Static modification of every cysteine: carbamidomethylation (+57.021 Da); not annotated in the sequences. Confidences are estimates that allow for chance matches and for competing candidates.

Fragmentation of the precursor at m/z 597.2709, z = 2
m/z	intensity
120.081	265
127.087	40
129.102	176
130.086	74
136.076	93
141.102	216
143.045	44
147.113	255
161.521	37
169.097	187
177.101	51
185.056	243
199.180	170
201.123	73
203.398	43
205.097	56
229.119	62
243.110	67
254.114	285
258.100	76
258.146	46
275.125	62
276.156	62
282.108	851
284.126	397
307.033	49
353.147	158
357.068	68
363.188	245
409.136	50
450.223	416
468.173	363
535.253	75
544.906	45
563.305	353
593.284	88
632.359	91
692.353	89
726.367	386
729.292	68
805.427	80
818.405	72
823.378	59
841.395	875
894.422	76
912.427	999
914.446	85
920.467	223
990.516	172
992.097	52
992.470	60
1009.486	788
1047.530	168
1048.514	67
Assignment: SN[Ammonia-loss]PADYLSSEK
Estimated confidence: medium
Measured neutral mass: 1192.527 Da
Ion assignments: 129.102 = y1-H2O, 130.086 = y1-NH3, 136.076 = imm(Y), 141.102 = internal-PA-CO, 147.113 = y1, 169.097 = internal-PA, 185.056 = b2, 201.123 = internal-LS, 254.114 = a3, 258.146 = y2-H2O, 276.156 = y2, 282.108 = b3, 284.126 = internal-PAD, 353.147 = b4, 363.188 = y3, 450.223 = y4, 468.173 = b5, 563.305 = y5, 726.367 = y6, 823.378 = y7-H2O, 841.395 = y7, 894.422 = y8-H2O, 912.427 = y8, 1009.486 = y9

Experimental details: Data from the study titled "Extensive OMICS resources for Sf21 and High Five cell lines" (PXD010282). Species in the dataset: Spodoptera frugiperda and Trichoplusia ni. Conditions of this sample: strain: High Five; material: cells; extract: tryptic peptides, high pH reversed-phase prefractionated; method: MaxQuant Andromeda peak list, HCD FTMS. The peptides come from proteins digested with trypsin. Fragment m/z values are singly charged equivalents where a charge could be assigned, and as recorded otherwise.